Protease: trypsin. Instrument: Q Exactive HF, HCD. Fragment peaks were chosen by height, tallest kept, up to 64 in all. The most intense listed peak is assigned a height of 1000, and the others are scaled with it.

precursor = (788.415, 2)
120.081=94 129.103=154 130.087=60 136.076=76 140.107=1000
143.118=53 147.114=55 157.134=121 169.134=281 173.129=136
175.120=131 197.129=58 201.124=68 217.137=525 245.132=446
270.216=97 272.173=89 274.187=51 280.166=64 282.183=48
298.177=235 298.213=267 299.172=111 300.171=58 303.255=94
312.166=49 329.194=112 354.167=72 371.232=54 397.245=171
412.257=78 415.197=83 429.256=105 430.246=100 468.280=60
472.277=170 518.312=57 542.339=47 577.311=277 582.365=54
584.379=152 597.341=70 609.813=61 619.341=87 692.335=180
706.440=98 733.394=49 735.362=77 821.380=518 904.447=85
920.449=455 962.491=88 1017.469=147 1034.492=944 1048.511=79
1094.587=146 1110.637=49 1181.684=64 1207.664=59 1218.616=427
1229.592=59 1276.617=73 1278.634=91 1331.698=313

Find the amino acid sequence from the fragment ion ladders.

The precursor at m/z 788.415 with charge 2+ has a neutral mass of 1574.815 Da.

In the y series, reading runs from the C-terminus and begins at water plus a proton (19.018):
y1 175.120: +156.102 = R
y2 272.173: +97.053 = P
y3 329.194: +57.021 = G
y4 430.246: +101.052 = T
y5 577.311: +147.065 = F
y6 692.335: +115.024 = D
y7 821.380: +129.045 = E
y8 920.449: +99.069 = V
y9 1034.492: +114.043 = N
y 1218.616: +184.124 = a gap that fits A + L/I (order open)
y 1331.698: +113.082 = L/I
Remaining mass between the last y ion and MH+: 244.12 = a gap that fits F + P, or L/I + M (order open)

b series, read from the N-terminus, starting from a proton (1.007):
b2 245.132: +244.125 = a gap that fits F + P, or L/I + M (order open)
b 542.339: +297.207 = an open gap

Combined: [244.125]L[184.124]NVEDFTGPR. These steps give only the mass of each gap. L = Leu or Ile.

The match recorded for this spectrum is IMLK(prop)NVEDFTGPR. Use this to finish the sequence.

The gap of 244.125 is IM, calculated 244.125.
The gap of 184.124 is K(prop), calculated 184.121.
Its calculated mass is 1574.813 Da, and the precursor gives 1574.815.

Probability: 90%
Fragment matches: 1034.492 -> y9 | 217.137 -> a2 | 821.380 -> y7 | 920.449 -> y8 | 245.132 -> b2 | 1218.616 -> y10 | 1331.698 -> y11 | 577.311 -> y5 | 298.213 -> internal LK(prop) | 692.335 -> y6 | 1017.469 -> y9-17 | 175.120 -> y1 | 329.194 -> y3 | 299.172 -> internal K(prop)N | 429.256 -> internal MLK(prop) | 430.246 -> y4 | 270.216 -> internal LK(prop)-28 | 120.081 -> imm F | 272.173 -> y2 | 412.257 -> internal LK(prop)N | 609.813 -> y10^2 | 312.166 -> y3-17 | 542.339 -> b4